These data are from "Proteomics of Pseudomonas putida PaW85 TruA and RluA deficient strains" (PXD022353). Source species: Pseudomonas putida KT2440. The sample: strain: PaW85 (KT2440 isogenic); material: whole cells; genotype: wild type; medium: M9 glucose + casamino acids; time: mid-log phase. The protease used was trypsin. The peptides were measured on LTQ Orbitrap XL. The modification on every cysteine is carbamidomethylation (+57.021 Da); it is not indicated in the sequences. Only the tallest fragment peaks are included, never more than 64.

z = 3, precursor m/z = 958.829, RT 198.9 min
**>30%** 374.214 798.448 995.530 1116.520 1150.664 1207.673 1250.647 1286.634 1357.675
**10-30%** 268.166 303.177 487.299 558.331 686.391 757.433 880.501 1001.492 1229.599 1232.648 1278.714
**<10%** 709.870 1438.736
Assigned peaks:
268.166  int. PAV
303.177  y2
374.214  y3
487.299  y4
558.331  y5
686.391  y6
709.870  b15^2
757.433  y7
880.501  b9
995.530  b10
1001.492  y9
1116.520  y10
1229.599  y11
1232.648  b13-18
1250.647  b13
1286.634  y12
1357.675  y13
1438.736  y14-18
Best match: IGFAVAHAIDPSAPAVAGLDDEAQALAQR
ID confidence: very high, 99%
Modifications: none
Elemental formula: C126H200N36O41
Calculated mass: 2873.4672 Da
Explained intensity: 83%
Cleavages seen: 15 of 28
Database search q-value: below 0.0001
Source protein: NADH-quinone oxidoreductase subunit G (nuoG, Q88FH2)
Position in protein: 453-481
Precursor neutral mass: 2873.465 Da
Residues whose order the peaks leave open: I1-I9, P11-A13, P14-A15, D21-E22, Q28-R29